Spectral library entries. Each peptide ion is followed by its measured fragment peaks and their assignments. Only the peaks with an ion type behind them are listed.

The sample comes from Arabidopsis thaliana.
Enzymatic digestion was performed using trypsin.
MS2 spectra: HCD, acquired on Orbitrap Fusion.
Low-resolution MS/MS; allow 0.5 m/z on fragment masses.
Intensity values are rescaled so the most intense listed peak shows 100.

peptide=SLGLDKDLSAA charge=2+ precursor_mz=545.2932
pk 201.03 89 "b2"
pk 258.10 50 "b3"
pk 701.34 17 "y7-18 or a7"
pk 711.32 27 "b7-18"
pk 719.34 40 "y7"
pk 720.33 17 "y7 13C"
pk 729.40 74 "b7"
pk 842.46 34 "b8"
pk 843.44 18 "b8 13C"
pk 889.46 100 "y9"
pk 890.36 68 "y9 13C"
pk 911.53 28 "b9-18"
pk 929.50 33 "b9"
Estimated probability: 99%

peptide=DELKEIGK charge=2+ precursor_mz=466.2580
pk 204.15 59 "y2"
pk 217.09 90 "a2"
pk 245.06 78 "b2"
pk 317.29 48 "y3"
pk 344.22 31 "y6(2+)"
pk 358.16 13 "b3"
pk 428.29 30 "y4-18"
pk 446.35 42 "y4"
pk 447.30 13 "y4 13C"
pk 574.32 71 "y5"
pk 575.22 34 "y5 13C"
pk 615.35 34 "b5"
pk 616.48 16 "b5 13C"
pk 669.42 12 "y6-18"
pk 687.43 100 "y6"
pk 688.41 40 "y6 13C"
Estimated probability: 99%

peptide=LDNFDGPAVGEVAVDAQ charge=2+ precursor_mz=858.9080
pk 201.09 34 "a2"
pk 218.13 100 "y2"
pk 315.13 29 "a3 or y3-18"
pk 333.13 25 "y3"
pk 343.14 22 "b3"
pk 414.30 25 "y4-18"
pk 462.14 22 "a4"
pk 485.31 21 "y5-18"
pk 490.25 25 "b4"
pk 605.15 27 "b5"
pk 645.29 21 "b6-17"
pk 788.25 21 "y8"
pk 813.31 22 "b8-17"
pk 830.39 36 "b8"
pk 912.37 34 "b9-17"
pk 929.43 28 "b9"
pk 1115.52 31 "b11"
pk 1116.57 24 "b11 13C"
Estimated probability: 99%

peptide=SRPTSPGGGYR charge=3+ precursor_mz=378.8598
pk 244.13 23 "b2"
pk 303.84 26 "y6(2+)"
pk 321.19 6 "y2-17"
pk 395.27 4 "y3"
pk 424.22 19 "b4-18"
pk 435.17 4 "y4-17"
pk 442.21 12 "b4"
pk 452.31 24 "y4"
pk 453.21 7 "y4 13C"
pk 492.24 8 "y5-17"
pk 509.27 100 "y5"
pk 510.31 29 "y5 13C"
pk 529.23 28 "b5"
pk 530.30 11 "b5 13C"
pk 606.30 22 "y6"
pk 607.33 11 "y6 13C"
Estimated probability: 99%

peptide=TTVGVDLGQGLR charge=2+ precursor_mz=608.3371
pk 203.04 22 "b2"
pk 284.15 21 "b3-18"
pk 322.22 12 "y6(2+)"
pk 341.16 8 "b4-18"
pk 345.19 6 "y3"
pk 359.25 10 "b4"
pk 430.24 5 "a5"
pk 473.26 8 "y4"
pk 530.28 29 "y5"
pk 531.20 11 "y5 13C"
pk 643.39 31 "y6"
pk 758.42 68 "y7"
pk 759.39 30 "y7 13C"
pk 857.52 18 "y8"
pk 858.39 9 "y8 13C"
pk 914.50 100 "y9"
pk 915.41 57 "y9 13C"
pk 1013.58 50 "y10"
pk 1014.70 26 "y10 13C"
Estimated probability: 99%

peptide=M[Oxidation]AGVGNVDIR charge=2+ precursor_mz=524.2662
pk 201.10 11 "b2-18"
pk 219.07 62 "b2"
pk 271.12 7 "y2-17"
pk 276.16 23 "b3"
pk 288.24 96 "y2"
pk 347.18 24 "a4"
pk 375.11 9 "b4"
pk 403.23 12 "y3"
pk 415.36 7 "y8(2+)"
pk 515.12 30 "p-18(2+)"
pk 616.33 15 "y5"
pk 656.37 6 "y6-17"
pk 673.37 100 "y6"
pk 674.44 43 "y6 13C"
pk 772.42 28 "y7"
pk 773.42 11 "y7 13C"
pk 829.46 83 "y8"
pk 830.41 45 "y8 13C"
pk 900.46 25 "y9"
pk 901.42 13 "y9 13C"
Estimated probability: 99%